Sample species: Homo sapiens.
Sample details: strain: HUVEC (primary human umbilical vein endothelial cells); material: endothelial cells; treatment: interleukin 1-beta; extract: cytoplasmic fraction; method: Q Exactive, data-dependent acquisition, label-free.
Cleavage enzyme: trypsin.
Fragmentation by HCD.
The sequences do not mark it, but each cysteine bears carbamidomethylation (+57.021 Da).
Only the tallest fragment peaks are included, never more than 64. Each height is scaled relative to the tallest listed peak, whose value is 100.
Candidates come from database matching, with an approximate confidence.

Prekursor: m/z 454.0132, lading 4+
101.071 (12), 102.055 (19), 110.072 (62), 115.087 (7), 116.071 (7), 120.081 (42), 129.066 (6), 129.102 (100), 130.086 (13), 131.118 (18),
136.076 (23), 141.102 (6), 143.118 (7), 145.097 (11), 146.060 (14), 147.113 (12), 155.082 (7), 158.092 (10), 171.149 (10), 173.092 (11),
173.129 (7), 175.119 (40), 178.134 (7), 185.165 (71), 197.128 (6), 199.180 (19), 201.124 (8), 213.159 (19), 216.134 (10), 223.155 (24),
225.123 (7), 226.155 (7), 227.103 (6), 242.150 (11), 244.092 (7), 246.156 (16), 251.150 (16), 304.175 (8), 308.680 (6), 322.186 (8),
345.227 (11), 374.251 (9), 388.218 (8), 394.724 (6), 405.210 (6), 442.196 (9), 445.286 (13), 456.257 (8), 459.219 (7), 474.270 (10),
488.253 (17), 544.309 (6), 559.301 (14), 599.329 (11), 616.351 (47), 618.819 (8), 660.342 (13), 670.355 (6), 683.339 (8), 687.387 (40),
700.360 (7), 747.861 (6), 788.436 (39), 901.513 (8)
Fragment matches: [(147.11, "y1"), (374.25, "y3"), (445.29, "y4"), (616.35, "y6"), (308.68, "y6 2+"), (687.39, "y7"), (788.44, "y8"), (394.72, "y8 2+"), (901.51, "y9"), (213.16, "b2"), (129.10, "y1-H2O"), (130.09, "y1-NH3"), (599.33, "y6-NH3"), (670.36, "y7-NH3"), (185.17, "a2"), (459.22, "internal QSKD"), (101.07, "imm(Q)")]
Best match: VLLQSKDQITAGNAARK (very strong, 99%)
PTMs: none; Calculated mass: 1812.0217 Da; Mass error: +1.1 ppm; Explained intensity: 41%; Cleavages seen: 8 of 16; Source protein: Bifunctional phosphoribosylaminoimidazole carboxylase/phosphoribosylaminoimidazole succinocarboxamide synthetase (PAICS, P22234); Location: 31-47; Order not shown by the fragments: V1-L2, L3-Q8, G12-N13, A15-R16